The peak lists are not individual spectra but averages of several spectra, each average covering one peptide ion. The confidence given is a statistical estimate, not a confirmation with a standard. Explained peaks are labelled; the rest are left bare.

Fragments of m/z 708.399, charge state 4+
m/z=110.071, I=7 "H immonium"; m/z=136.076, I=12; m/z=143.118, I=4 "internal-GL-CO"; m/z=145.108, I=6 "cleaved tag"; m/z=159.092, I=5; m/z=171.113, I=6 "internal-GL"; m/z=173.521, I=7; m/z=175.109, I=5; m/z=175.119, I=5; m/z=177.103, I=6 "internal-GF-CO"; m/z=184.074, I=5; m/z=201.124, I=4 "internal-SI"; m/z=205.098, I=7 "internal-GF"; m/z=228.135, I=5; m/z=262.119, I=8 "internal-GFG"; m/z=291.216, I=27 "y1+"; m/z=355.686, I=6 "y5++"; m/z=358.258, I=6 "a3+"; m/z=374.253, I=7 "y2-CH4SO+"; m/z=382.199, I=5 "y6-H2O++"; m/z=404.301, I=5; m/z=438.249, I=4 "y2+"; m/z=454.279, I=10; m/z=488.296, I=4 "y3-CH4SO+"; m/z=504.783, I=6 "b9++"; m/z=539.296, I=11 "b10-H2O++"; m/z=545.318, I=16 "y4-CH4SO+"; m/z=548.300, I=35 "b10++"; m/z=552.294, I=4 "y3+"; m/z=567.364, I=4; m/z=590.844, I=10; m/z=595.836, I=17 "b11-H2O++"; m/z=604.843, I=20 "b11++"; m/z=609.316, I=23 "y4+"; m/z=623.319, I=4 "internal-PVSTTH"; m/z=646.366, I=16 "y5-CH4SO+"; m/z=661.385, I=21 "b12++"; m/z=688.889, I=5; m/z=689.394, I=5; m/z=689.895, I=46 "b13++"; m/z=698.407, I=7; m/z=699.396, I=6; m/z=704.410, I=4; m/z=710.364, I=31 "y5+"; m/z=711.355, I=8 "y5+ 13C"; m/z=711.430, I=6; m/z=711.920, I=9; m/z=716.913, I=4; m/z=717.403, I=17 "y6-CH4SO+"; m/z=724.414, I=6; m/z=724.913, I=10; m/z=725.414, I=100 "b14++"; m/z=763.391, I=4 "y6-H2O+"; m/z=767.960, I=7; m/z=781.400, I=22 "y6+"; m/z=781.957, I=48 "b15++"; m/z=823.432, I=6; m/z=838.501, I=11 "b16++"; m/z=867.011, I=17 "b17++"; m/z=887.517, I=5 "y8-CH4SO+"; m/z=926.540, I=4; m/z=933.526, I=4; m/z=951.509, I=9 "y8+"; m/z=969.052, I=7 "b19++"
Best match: [iTRAQ4plex]-AGLPVSTTHSIIGALLGFGLATGNM[Oxidation]K[iTRAQ4plex]
Assignment confidence: 99%
PTMs: an iTRAQ 4-plex tag on the N-terminus, oxidation on M25 and an iTRAQ 4-plex tag on K26
Bonds covered: 17 of 25
Order taken from the database: A1-H9

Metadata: The sample was sourced from Plasmodium falciparum. MS2 fragmentation method: HCD.